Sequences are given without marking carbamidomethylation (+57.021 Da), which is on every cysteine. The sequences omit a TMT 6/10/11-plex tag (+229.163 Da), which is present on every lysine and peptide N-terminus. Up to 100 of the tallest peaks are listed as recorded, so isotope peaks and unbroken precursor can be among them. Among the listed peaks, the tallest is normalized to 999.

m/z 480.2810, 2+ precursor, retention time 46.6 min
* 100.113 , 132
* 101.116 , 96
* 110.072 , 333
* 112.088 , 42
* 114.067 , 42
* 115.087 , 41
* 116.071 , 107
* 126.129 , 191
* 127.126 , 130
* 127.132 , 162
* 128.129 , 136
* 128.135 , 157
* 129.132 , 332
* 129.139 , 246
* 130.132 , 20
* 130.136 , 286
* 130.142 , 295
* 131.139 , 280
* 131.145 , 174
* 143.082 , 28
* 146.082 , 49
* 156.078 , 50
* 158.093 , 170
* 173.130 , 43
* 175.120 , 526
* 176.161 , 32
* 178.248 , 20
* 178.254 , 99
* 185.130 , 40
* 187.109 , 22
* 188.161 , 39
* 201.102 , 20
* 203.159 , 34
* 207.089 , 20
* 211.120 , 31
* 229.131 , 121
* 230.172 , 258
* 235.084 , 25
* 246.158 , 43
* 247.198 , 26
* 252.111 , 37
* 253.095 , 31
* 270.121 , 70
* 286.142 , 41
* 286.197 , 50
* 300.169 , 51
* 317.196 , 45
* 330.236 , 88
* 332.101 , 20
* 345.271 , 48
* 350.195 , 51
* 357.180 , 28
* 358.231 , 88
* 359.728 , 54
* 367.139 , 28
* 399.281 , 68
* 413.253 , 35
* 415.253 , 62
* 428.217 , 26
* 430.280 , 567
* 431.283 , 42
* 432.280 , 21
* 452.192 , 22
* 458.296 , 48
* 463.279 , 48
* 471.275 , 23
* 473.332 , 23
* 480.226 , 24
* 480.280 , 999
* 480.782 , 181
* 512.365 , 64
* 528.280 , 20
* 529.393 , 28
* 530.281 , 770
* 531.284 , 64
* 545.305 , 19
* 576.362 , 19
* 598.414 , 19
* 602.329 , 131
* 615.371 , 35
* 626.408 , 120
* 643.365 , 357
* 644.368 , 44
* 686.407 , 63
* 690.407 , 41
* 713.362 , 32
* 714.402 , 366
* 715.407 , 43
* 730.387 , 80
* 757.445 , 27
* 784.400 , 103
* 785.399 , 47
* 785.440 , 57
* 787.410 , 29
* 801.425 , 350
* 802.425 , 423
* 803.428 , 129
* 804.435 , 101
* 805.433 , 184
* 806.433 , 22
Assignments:
175.120: y1
246.158: y2
317.196: y3
430.280: y4
545.305: y5
602.329: y6
358.231: b1
415.253: b2
530.281: b3
643.365: b4
714.402: b5
785.440: b6
158.093: y1-NH3
229.131: y2-NH3
300.169: y3-NH3
413.253: y4-NH3
528.280: y5-NH3
330.236: a1
615.371: a4
686.407: a5
757.445: a6
471.275: parent-H2O(2+)
480.280: parent(2+)
115.087: internal AA-CO
143.082: internal AA
185.130: internal LA
286.142: internal GDL
357.180: internal GDLA
112.088: imm R-NH3
230.172: intact tag
126.129: reporter
127.126: reporter
127.132: reporter
128.129: reporter
128.135: reporter
129.132: reporter
129.139: reporter
130.132: reporter
130.136: reporter
130.142: reporter
131.139: reporter
131.145: reporter
431.283: y4 M+1
480.782: parent(2+) M+1
531.284: b3 M+1
644.368: b4 M+1
715.407: b5 M+1
Suggested sequence: QGDLAAR (confident, 99%)
PTMs: only the fixed ones
Calculated mass: 958.5399 Da
Error: +7.9 ppm
Backbone bonds with an ion: 6 of 6
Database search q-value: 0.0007
Residues the ladder does not order: none

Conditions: Origin (species): Desulfitobacterium hafniense DCB-2. Conditions of this sample: strain: DCB-2; material: cells; extract: OFF-Gel peptide fraction; fraction: 10. Protein cleavage by trypsin. Data were collected with HCD fragmentation on Orbitrap Fusion Lumos.